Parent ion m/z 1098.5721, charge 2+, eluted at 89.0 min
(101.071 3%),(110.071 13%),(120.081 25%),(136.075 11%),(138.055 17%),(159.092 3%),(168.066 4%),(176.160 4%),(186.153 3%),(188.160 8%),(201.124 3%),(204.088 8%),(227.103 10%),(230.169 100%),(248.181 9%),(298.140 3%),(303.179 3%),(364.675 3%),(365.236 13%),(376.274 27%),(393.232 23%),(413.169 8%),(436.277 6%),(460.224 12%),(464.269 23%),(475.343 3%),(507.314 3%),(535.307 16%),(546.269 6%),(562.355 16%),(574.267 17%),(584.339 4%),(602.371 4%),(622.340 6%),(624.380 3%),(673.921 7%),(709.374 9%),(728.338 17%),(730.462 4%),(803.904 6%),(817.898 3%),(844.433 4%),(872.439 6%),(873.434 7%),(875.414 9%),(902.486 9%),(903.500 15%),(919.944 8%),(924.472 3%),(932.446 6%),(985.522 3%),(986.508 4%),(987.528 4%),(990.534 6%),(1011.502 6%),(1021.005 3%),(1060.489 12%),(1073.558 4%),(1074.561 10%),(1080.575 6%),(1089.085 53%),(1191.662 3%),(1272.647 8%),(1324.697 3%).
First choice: (tmt)-YAASSYLSLSPNEWK(tmt) plus a sodium ion in place of a proton (+21.982 Da), site not determined - 90%
Marked peaks:
(101.071 3%) unknown,(110.071 13%) unknown,(120.081 25%) unknown,(136.075 11%) imm Y,(138.055 17%) unknown,(159.092 3%) imm W,(168.066 4%) unknown,(176.160 4%) unknown,(186.153 3%) unknown,(188.160 8%) unknown,(201.124 3%) unknown,(204.088 8%) unknown,(227.103 10%) unknown,(230.169 100%) cleaved tag,(248.181 9%) unknown,(298.140 3%) unknown,(303.179 3%) unknown,(364.675 3%) unknown,(365.236 13%) a1,(376.274 27%) y1,(393.232 23%) b1,(413.169 8%) unknown,(436.277 6%) a2,(460.224 12%) unknown,(464.269 23%) b2,(475.343 3%) unknown,(507.314 3%) a3,(535.307 16%) b3,(546.269 6%) unknown,(562.355 16%) y2,(574.267 17%) unknown,(584.339 4%) unknown,(602.371 4%) unknown,(622.340 6%) b4,(624.380 3%) unknown,(673.921 7%) unknown,(709.374 9%) b5,(728.338 17%) unknown,(730.462 4%) unknown,(803.904 6%) unknown,(817.898 3%) unknown,(844.433 4%) a6,(872.439 6%) b6,(873.434 7%) unknown,(875.414 9%) unknown,(902.486 9%) unknown,(903.500 15%) unknown,(919.944 8%) unknown,(924.472 3%) y5,(932.446 6%) unknown,(985.522 3%) b7,(986.508 4%) unknown,(987.528 4%) unknown,(990.534 6%) unknown,(1011.502 6%) y6,(1021.005 3%) unknown,(1060.489 12%) unknown,(1073.558 4%) unknown,(1074.561 10%) unknown,(1080.575 6%) unknown,(1089.085 53%) unknown,(1191.662 3%) unknown,(1272.647 8%) b10,(1324.697 3%) y9.

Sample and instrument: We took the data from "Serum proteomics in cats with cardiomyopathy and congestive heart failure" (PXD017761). Source species: Felis catus. Recorded for this sample: material: serum. The digest was prepared with trypsin. The data come from Q Exactive.